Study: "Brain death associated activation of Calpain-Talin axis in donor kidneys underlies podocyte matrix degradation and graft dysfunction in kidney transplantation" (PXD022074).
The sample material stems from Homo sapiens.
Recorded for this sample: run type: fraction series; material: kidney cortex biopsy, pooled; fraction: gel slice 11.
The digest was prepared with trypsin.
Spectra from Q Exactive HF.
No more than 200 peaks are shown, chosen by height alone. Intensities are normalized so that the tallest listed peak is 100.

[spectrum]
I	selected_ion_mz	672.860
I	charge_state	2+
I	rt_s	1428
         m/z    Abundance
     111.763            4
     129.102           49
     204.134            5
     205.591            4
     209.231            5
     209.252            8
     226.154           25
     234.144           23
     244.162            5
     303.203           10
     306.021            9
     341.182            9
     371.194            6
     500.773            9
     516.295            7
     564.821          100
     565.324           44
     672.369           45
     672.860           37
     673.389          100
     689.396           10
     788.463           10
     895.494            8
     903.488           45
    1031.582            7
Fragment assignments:
234.14: y2 +SK
689.40: y6
788.46: y7 +V
903.49: y8 +D
1031.58: y9 +K
516.30: y9^2
564.82: y10^2 +P
129.10: y1-18
672.86: precursor^2
226.15: internal PK
341.18: internal DPK
565.32: y10^2 iso1
Best candidate: TDPKDVARVESK, confident, 99%
Monoisotopic mass: 1343.7045 Da
Source protein: Phosphoenolpyruvate carboxykinase [GTP], mitochondrial (PCK2, Q16822)
Organism: Homo sapiens
Observed mass: 1343.705 Da
Stretches of unproven order: T1-D2, A7-E10, S11-K12